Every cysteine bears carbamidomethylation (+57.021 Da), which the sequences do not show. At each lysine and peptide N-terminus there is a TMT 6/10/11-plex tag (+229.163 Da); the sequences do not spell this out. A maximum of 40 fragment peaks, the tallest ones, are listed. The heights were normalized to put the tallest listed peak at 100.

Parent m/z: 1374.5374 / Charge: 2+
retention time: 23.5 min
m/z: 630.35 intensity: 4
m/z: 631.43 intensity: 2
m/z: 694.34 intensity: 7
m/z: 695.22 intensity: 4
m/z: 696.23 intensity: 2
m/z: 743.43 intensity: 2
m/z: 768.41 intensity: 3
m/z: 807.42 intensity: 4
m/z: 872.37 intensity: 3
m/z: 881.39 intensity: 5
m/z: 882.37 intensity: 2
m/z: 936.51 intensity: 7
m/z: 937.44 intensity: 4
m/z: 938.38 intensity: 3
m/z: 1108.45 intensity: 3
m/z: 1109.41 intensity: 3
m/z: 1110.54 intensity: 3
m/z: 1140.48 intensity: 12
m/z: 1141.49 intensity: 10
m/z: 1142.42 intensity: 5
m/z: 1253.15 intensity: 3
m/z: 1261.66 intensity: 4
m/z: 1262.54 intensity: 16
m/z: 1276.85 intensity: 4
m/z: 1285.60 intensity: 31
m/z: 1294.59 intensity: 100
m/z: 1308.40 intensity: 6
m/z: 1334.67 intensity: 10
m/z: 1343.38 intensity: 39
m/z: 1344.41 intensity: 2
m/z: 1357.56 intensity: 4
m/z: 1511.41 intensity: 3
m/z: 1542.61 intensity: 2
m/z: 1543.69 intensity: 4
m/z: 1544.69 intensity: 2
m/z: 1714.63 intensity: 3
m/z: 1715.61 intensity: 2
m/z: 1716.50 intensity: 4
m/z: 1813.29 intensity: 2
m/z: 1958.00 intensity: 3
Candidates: {"SNSSYLGSDEM(+15.99)GS(+79.97)GDELPCDM(+15.99)R": "75%", "SNSSYLGS(+79.97)DEM(+15.99)GSGDELPCDM(+15.99)R": "15%"}
The site of the modification is ambiguous.
Protein match: Phosphatidylinositol 3,4,5-trisphosphate-dependent Rac exchanger 1 protein (PREX1, Q8TCU6)
Taxon: Homo sapiens
Explained peaks (best match): [(694.34, "y5"), (695.22, "y5 13C"), (768.41, "b5"), (807.42, "y6"), (881.39, "b6"), (882.37, "b6 13C"), (936.51, "y7"), (937.44, "y7 13C"), (1108.45, "y9"), (1140.48, "b9"), (1141.49, "b9 13C"), (1542.61, "b13-98"), (1714.63, "b15-98"), (1715.61, "b15-98 13C")]

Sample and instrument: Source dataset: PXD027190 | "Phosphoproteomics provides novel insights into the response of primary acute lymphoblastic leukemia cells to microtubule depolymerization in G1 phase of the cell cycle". The origin of the sample is Homo sapiens. Sample details: strain: ALL-5 primary acute lymphoblastic leukemia cells; material: cells (G1 phase, elutriated); health: acute lymphoblastic leukemia; medium: Iscove's Modified Dulbecco's Medium with supplements; extract: phosphopeptide enriched (TiO2 and Fe-NTA). Protease used: trypsin. Source instrument: Orbitrap Fusion Lumos. Fragments were measured at unit resolution, so match them within 0.5 m/z.